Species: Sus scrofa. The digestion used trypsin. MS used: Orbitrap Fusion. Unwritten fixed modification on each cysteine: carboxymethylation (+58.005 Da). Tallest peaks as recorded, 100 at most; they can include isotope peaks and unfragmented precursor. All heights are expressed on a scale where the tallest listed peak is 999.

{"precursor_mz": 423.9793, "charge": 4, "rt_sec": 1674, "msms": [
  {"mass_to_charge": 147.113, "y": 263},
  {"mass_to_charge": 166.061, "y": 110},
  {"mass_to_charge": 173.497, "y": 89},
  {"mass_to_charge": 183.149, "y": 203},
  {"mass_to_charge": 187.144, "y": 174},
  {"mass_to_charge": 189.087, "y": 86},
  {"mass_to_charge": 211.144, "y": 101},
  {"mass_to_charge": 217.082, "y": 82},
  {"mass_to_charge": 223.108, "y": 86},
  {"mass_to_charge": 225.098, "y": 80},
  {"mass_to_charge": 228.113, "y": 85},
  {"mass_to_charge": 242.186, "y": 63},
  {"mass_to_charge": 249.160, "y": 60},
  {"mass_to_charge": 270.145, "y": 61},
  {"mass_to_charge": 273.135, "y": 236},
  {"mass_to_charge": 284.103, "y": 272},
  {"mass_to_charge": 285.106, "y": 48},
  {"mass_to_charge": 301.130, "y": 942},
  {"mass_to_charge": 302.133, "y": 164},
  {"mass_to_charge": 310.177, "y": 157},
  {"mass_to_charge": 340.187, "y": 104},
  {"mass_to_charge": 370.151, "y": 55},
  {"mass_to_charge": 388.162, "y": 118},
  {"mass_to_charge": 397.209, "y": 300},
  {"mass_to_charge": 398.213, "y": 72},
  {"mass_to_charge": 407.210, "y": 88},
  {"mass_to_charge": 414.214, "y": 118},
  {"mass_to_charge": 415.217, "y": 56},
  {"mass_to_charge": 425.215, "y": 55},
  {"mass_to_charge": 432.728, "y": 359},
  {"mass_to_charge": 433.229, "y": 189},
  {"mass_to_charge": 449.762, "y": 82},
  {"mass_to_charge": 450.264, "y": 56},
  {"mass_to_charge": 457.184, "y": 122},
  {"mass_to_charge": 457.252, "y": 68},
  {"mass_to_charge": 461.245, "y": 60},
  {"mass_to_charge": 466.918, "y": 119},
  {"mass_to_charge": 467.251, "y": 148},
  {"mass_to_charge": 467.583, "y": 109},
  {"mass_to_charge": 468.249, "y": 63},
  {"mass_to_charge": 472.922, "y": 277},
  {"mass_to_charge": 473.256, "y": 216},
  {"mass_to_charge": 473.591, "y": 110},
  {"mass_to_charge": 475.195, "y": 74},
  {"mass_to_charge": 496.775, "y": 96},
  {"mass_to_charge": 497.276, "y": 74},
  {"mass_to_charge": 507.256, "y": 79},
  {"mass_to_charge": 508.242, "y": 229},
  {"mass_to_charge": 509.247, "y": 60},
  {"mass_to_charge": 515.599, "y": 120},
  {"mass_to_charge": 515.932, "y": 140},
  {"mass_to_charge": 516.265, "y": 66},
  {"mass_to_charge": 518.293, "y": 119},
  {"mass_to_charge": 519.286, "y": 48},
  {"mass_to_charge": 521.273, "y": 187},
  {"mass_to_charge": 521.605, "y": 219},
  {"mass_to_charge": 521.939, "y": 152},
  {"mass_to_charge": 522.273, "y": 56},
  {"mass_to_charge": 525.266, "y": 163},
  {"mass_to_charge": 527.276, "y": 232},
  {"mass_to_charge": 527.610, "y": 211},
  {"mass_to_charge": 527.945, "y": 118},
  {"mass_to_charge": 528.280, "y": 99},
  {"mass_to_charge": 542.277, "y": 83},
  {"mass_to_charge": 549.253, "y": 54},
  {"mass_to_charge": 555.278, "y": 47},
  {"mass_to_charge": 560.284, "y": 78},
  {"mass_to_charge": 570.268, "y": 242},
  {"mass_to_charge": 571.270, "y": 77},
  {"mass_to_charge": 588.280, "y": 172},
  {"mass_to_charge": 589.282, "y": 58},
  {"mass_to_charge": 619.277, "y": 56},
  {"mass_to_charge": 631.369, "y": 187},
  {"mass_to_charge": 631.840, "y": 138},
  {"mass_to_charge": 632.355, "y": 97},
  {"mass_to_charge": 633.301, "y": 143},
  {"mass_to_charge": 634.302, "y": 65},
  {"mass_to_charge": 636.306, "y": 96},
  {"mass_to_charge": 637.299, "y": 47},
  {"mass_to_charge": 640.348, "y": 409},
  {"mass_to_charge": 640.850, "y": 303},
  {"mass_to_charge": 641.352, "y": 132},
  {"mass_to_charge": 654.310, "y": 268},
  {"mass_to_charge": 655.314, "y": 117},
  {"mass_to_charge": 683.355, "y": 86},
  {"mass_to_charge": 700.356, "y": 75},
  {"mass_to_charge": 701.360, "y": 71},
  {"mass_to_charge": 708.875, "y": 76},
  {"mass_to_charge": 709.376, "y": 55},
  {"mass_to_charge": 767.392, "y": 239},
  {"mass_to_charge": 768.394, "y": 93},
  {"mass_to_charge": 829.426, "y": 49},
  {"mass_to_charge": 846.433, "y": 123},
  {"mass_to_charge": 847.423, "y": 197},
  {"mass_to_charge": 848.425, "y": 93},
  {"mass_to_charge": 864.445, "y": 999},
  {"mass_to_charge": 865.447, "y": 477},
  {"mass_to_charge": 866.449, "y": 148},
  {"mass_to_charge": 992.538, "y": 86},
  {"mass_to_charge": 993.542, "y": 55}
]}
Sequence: IYHSSIKPLEQSYK [99%]
Chemical formula: C78H121N19O23
Calculated mass: 1691.8883 Da
Backbone bonds with an ion: 12 of 13
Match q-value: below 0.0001
Measured neutral mass: 1691.888 Da
Order taken from the database: none
Fragment annotation:
- 147.113: y1 +K
- 310.177: y2 +Y
- 397.209: y3 +S
- 525.266: y4 +Q
- 654.310: y5 +E
- 767.392: y6 +L
- 864.445: y7 +P
- 432.728: y7^2
- 992.538: y8 +K
- 496.775: y8^2
- 640.348: y11^2 +SSI
- 708.875: y12^2 +H
- 472.922: y12^3
- 527.276: y13^3 +Y
- 414.214: b3 +IYH
- 588.280: b5 +SS
- 507.256: y4-H2O
- 508.242: y4-NH3
- 846.433: y7-H2O
- 847.423: y7-NH3
- 631.840: y11-NH3^2
- 570.268: b5-H2O
- 683.355: b6-H2O
- 249.160: a2
- 560.284: a5
- 183.149: int. PL-CO
- 211.144: int. PL
- 225.098: int. HS
- 242.186: int. IK
- 273.135: int. YH-CO
- 301.130: int. YH
- 340.187: int. PLE
- 370.151: int. YHS-H2O
- 388.162: int. YHS
- 425.215: int. HSSI
- 468.249: int. PLEQ
- 475.195: int. YHSS
- 555.278: int. PLEQS
- 302.133: int. YH 13C
- 398.213: y3 13C
- 415.217: b3 13C
- 433.229: y7^2 13C
- 473.256: y12^3 13C
- 473.591: y12^3 13C2
- 497.276: y8^2 13C
- 509.247: y4-NH3 13C
- 527.610: y13^3 13C
- 527.945: y13^3 13C2
- 528.280: y13^3 13C3
- 571.270: b5-H2O 13C
- 589.282: b5 13C
- 640.850: y11^2 13C
- 641.352: y11^2 13C2
- 655.314: y5 13C
- 709.376: y12^2 13C
- 768.394: y6 13C
- 848.425: y7-NH3 13C
- 865.447: y7 13C
- 866.449: y7 13C2
- 993.542: y8 13C